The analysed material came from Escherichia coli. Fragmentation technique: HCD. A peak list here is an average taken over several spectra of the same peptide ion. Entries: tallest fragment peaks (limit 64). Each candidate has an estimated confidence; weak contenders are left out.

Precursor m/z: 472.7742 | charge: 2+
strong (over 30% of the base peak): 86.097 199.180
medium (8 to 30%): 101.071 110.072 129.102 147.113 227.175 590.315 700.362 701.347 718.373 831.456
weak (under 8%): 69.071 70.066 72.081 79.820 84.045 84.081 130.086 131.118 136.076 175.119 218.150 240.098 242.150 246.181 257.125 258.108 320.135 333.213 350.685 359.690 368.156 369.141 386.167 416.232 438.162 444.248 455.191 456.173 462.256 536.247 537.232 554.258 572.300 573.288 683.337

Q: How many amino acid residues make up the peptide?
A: It has 8 residues.

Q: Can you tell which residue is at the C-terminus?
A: The residue is lysine (K).

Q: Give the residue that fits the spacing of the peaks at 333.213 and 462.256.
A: The spacing of 129.043 matches glutamate (E), whose residue mass is 129.043.

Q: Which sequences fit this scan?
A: ILQQESVK - 99%

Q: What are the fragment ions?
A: 72.081 [imm(V)] | 84.045 [imm(E-H2O)] | 84.081 [imm(K-NH3)] | 86.097 [imm(L/I)] | 101.071 [imm(Q)] | 129.102 [y1-H2O] | 130.086 [y1-NH3] | 147.113 [y1] | 199.180 [a2] | 227.175 [b2] | 240.098 [internal QE-H2O] | 242.150 [internal LQ] | 246.181 [y2] | 257.125 [internal QQ] | 258.108 [internal QE] | 333.213 [y3] | 350.685 [y6-H2O^2+] | 359.690 [y6^2+] | 368.156 [internal QQE-H2O] | 386.167 [internal QQE] | 416.232 [y7^2+] | 444.248 [y4-H2O] | 462.256 [y4] | 572.300 [y5-H2O] | 573.288 [y5-NH3] | 590.315 [y5] | 700.362 [y6-H2O] | 701.347 [y6-NH3] | 718.373 [y6] | 831.456 [y7]

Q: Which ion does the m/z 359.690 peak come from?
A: The signal at m/z 359.690 is annotated y6^2+: the last 6 residues (QQESVK), charge 2+.

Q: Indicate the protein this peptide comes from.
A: Uncharacterized protein YdcH (ydcH, P0ACW6), residues 65 to 72.